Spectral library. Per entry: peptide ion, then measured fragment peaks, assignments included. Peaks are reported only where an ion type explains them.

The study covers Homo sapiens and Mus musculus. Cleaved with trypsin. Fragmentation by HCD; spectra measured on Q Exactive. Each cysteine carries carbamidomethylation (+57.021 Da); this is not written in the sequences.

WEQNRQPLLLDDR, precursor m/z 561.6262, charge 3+
159.092,760 <imm. W>
175.119,999 <y1>
290.146,776 <y2>
413.187,190 <b6-NH3 2+>
518.258,389 <y4>
563.321,365 <y9 2+>
631.343,572 <y5>
684.376,452 <y11 2+>
748.896,587 <y12 2+>
841.484,251 <y7>
ID confidence: 0.99

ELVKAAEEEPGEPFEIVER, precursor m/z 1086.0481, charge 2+
175.119,160 <y1>
201.087,53 <AE internal>
228.171,130 <VK internal>
243.133,211 <b2>
342.202,141 <b3>
516.316,54 <y4>
523.324,119 <b5-H2O>
541.336,260 <b5>
612.370,142 <b6>
741.409,112 <b7>
889.482,272 <y7>
915.455,226 <y16 2+>
999.502,220 <b9>
1077.038,337 <precursor-H2O 2+>
1172.594,999 <y10>
1283.629,55 <y11-H2O>
1301.647,256 <y11>
1430.677,209 <y12>
1559.734,260 <y13>
1630.773,421 <y14>
1701.802,355 <y15>
ID confidence: 0.99